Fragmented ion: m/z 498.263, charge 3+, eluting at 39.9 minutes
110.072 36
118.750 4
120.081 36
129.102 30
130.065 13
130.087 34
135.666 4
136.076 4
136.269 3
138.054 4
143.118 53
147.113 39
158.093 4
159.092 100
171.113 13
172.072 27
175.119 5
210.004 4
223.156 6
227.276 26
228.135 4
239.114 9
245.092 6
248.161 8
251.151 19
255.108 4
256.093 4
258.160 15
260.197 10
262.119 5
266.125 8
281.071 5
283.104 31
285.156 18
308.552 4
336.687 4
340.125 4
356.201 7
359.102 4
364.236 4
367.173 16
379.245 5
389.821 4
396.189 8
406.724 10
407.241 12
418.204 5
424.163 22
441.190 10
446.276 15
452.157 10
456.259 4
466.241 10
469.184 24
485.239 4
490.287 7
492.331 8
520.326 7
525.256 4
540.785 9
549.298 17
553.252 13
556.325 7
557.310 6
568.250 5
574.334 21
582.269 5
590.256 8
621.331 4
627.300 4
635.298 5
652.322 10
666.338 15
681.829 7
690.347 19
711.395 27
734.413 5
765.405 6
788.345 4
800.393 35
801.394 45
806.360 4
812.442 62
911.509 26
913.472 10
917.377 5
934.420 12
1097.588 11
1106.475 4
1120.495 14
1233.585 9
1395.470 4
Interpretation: ID[-18.0106]GQWVTHQWLK
How sure: fairly high
Lower-ranked matches: n/a
Theoretical neutral mass: 1491.7623 Da | Explained intensity: 50% | Neutral mass: 1491.767 Da | Order not shown by the fragments: D2-Q4
Peak identities: 147.113 -> y1+; 260.197 -> y2+; 446.276 -> y3+; 574.334 -> y4+; 711.395 -> y5+; 356.201 -> y5++; 812.442 -> y6+; 406.724 -> y6++; 911.509 -> y7+; 456.259 -> y7++; 1097.588 -> y8+; 549.298 -> y8++; 690.347 -> y11++; 396.189 -> b4+; 582.269 -> b5+; 1233.585 -> b10+; 129.102 -> y1-H2O+; 130.087 -> y1-NH3+; 556.325 -> y4-H2O+; 557.310 -> y4-NH3+; 540.785 -> y8-NH3++; 681.829 -> y11-NH3++; 283.104 -> int(D[-18.0106]GQ); 367.173 -> int(THQ); 466.241 -> int(VTHQ); 469.184 -> int(D[-18.0106]GQW); 553.252 -> int(THQW); 110.072 -> H immonium; 159.092 -> W immonium

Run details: The proteins underwent trypsin digestion. Fragmentation was done with HCD.